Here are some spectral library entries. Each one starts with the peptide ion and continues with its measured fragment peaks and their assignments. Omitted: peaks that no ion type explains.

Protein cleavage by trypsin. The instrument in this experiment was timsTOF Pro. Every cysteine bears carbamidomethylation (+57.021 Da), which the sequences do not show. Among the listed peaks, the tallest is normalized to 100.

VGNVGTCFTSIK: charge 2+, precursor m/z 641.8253
328.157 7 internal GNVG
427.225 5 b5
448.274 19 y4
595.346 16 y5
755.370 14 y6
856.416 7 y7
913.442 100 y8
994.497 8 y9-H2O
1012.513 15 y9
1183.568 15 y11
Confidence in the match: 99%

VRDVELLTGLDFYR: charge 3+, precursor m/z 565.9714
342.203 3 internal VEL
343.203 4 a3
371.204 9 b3
485.249 32 y3
571.317 16 a5
597.832 3 b11-NH3^2
599.313 100 b5
600.274 44 y4
684.402 22 a6
712.393 35 b6
770.378 43 y6
797.488 19 a7
825.482 13 b7
871.432 44 y7
966.498 4 y8-H2O
984.512 6 y8
Confidence in the match: 95%

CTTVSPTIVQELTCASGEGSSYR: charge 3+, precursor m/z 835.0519
262.081 10 b2
345.121 22 b3-H2O
363.133 17 b3
444.190 13 b4-H2O
462.198 16 b4
512.248 14 y4
549.232 12 b5
569.270 41 y5
698.318 21 y6
729.325 37 b7-H2O
747.331 25 b7
755.328 56 y7
772.834 15 y14^2
824.347 10 y8-H2O
842.367 100 y8
842.400 42 b8-H2O
860.419 41 b8
913.393 67 y9
959.479 79 b9
968.954 17 y18-H2O^2
1073.430 59 y10
1174.476 52 y11
1216.580 15 b11
1287.556 26 y12
1329.677 32 b12
1416.607 13 y13
2024.919 13 y19-NH3
2041.950 12 y19
2224.995 40 y21-NH3
Confidence in the match: 99%